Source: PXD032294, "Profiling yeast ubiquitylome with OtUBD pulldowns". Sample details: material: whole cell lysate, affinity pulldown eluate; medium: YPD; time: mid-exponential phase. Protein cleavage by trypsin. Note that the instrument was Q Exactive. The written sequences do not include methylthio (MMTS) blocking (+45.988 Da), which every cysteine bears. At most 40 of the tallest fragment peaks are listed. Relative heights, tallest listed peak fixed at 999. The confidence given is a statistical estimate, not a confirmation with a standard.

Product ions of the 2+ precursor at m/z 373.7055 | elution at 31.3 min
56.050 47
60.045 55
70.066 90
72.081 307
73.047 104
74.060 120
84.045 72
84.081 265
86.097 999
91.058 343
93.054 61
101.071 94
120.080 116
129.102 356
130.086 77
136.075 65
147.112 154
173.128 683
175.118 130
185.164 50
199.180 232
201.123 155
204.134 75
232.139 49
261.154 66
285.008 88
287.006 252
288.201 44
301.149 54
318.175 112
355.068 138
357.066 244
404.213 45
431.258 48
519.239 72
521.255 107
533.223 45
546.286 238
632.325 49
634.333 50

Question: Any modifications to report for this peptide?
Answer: No, none to report.

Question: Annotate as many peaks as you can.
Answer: 147.11 [y1]; 204.13 [y2]; 318.18 [y3]; 431.26 [y4]; 546.29 [y5]; 201.12 [b2]; 129.10 [y1-H2O]; 130.09 [y1-NH3]; 301.15 [y3-NH3]; 74.06 [a1]; 173.13 [a2]; 72.08 [V immonium]; 84.08 [K-NH3 immonium]; 86.10 [L/I immonium]

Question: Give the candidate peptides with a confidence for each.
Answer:
1) TVDINGK, probability 99%

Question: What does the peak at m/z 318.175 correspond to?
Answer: The peak at m/z 318.175 is assigned to y3, which represents the last 3 residues (NGK), charge 1+.

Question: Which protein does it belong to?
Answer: Ras-related protein SEC4 (SEC4, P07560), residues 61 to 67; number of other genes with the same peptide: 1.